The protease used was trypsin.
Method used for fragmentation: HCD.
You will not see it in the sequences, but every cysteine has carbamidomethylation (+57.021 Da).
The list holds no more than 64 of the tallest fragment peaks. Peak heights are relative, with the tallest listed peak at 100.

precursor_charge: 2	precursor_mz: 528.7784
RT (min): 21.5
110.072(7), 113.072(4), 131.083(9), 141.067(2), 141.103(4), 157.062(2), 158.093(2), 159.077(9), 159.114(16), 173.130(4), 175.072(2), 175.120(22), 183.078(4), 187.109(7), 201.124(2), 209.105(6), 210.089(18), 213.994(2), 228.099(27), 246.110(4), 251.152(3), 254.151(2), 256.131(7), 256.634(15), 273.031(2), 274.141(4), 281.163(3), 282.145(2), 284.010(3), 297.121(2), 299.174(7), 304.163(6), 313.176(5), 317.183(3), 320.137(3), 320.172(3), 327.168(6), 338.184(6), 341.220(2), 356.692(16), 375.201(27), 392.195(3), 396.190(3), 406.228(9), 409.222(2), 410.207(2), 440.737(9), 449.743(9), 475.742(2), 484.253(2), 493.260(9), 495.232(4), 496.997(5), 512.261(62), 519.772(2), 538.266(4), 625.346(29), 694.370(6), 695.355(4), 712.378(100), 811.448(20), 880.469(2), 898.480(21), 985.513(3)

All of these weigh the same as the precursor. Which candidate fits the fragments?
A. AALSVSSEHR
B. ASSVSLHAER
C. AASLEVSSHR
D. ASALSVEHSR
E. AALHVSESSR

Answer: B, ASSVSLHAER. b and y ions with a match: 3 for A, 16 for B, 3 for C, 6 for D and 3 for E.

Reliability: secure, 99%
Peak labels: 175.120 y1, 304.163 y2, 375.201 y3, 512.261 y4, 625.346 y5, 313.176 y5^2+, 712.378 y6, 356.692 y6^2+, 811.448 y7, 406.228 y7^2+, 898.480 y8, 449.743 y8^2+, 985.513 y9, 493.260 y9^2+, 159.077 b2, 246.110 b3, 158.093 y1-NH3, 495.232 y4-NH3, 694.370 y6-H2O, 695.355 y6-NH3, 880.469 y8-H2O, 440.737 y8-H2O^2+, 484.253 y9-H2O^2+, 141.067 b2-H2O, 228.099 b3-H2O, 327.168 b4-H2O, 131.083 a2, 519.772 p-H2O^2+, 157.062 int. SS-H2O, 159.114 int. SV-CO, 173.130 int. SL-CO, 175.072 int. SS, 187.109 int. SV, 201.124 int. SL, 209.105 int. HA, 251.152 int. LH, 256.131 int. SSV-H2O, 274.141 int. SSV, 320.172 int. SLH-H2O, 338.184 int. SLH, 409.222 int. SLHA, 110.072 imm(H)